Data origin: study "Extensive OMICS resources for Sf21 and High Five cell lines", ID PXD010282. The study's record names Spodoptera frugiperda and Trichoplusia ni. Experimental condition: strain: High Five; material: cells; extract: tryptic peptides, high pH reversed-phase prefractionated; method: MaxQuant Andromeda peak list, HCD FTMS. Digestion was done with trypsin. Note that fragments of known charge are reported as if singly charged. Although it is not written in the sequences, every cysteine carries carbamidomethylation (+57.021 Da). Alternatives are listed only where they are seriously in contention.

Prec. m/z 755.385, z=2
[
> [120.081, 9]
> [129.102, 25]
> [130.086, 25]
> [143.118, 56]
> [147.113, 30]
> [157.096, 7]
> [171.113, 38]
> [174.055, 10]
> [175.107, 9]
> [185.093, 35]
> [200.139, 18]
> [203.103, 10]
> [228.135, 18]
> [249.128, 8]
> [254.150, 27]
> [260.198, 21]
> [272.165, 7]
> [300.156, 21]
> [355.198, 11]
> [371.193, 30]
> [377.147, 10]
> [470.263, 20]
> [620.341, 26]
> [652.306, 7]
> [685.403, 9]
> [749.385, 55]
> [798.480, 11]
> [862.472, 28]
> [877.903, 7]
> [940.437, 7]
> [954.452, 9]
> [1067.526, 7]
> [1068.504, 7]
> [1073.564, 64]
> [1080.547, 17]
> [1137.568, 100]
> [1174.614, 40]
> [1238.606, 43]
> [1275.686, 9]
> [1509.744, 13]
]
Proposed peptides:
1. GLTTGW[+31.9898]LENM[+15.9949]VLK	90%
Modified residues: dioxidation on W6 and oxidation on M10
Elemental formula: C66H108N16O22S
Intensity explained: 75%
Organism: Trichoplusia ni
Residues the ladder does not order: G1-L2, N9-V11
Marked peaks: 129.102 is y1-H2O; 130.086 is y1-NH3; 143.118 is a2; 147.113 is y1; 171.113 is b2; 175.107 is int(TT-CO); 185.093 is int(TT-H2O); 203.103 is int(TT); 254.150 is b3-H2O; 260.198 is y2; 272.165 is b3; 355.198 is b4-H2O; 377.147 is int(TGW[+31.9898]); 620.341 is y5; 749.385 is y6; 862.472 is y7; 1073.564 is y9-CH4SO; 1080.547 is y8; 1137.568 is y9; 1174.614 is y10-CH4SO; 1238.606 is y10